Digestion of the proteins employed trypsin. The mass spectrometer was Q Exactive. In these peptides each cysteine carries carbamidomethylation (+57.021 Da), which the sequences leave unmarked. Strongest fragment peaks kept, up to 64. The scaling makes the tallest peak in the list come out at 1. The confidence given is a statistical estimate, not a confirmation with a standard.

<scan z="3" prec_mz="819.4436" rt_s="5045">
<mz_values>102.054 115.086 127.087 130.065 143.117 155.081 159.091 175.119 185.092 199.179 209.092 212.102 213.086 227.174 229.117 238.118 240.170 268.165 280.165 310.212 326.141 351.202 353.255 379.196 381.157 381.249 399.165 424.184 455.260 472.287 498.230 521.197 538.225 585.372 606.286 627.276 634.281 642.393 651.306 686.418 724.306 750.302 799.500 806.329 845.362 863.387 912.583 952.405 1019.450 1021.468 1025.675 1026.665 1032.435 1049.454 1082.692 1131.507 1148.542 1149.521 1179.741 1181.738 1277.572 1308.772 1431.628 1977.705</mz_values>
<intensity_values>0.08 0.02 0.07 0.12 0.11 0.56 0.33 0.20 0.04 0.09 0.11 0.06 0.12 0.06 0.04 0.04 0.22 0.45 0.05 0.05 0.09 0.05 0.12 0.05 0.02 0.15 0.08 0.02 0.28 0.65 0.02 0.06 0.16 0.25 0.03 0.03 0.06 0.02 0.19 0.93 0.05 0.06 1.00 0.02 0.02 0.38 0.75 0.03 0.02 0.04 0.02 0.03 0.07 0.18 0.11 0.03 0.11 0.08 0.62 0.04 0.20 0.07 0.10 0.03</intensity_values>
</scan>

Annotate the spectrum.
y1 +R 175.119
y4 +PSL 472.287
y5 +I 585.372
y6 +T 686.418
y7 +L 799.500
y8 +I 912.583
y9 +I 1025.675
y10 +G 1082.692
y11 +P 1179.741
y12 +E 1308.772
b6 651.306
b8 +PD 863.387
b9 +W 1049.454
b10 +V 1148.542
b11 +E 1277.572
b13 +PG 1431.628
y4-NH3 455.260
b6-NH3 634.281
b9-NH3 1032.435
b10-NH3 1131.507
a9 1021.468
int(PG-CO) 127.087
int(PG) 155.081
int(PS) 185.092
int(II-CO) 199.179
int(PN) 212.102
int(PD) 213.086
int(II) 227.174
int(VE) 229.117
int(PGI) 268.165
int(PGII) 381.249
int(PDW) 399.165
int(PDPN) 424.184
int(PDWV) 498.230
int(PDPNN) 538.225
int(PDWVE) 627.276
int(PNNPDW) 724.306
imm E 102.054
imm W 159.091

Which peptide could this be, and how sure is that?
LPDPNNPDWVEPGIILTIPSLR
Chance of being right: 98%

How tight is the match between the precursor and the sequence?
Calculated m/z: 819.4443; error: -0.9 ppm.

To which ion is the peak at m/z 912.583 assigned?
That peak, m/z 912.583, is y8: the last 8 residues (ILTIPSLR), charge 1+.

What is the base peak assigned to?
Ion: y7. m/z: 799.500. Corresponds to the last 7 residues (LTIPSLR), charge 1+.

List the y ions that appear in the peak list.
y1, y4, y5, y6, y7, y8, y9, y10, y11 and y12.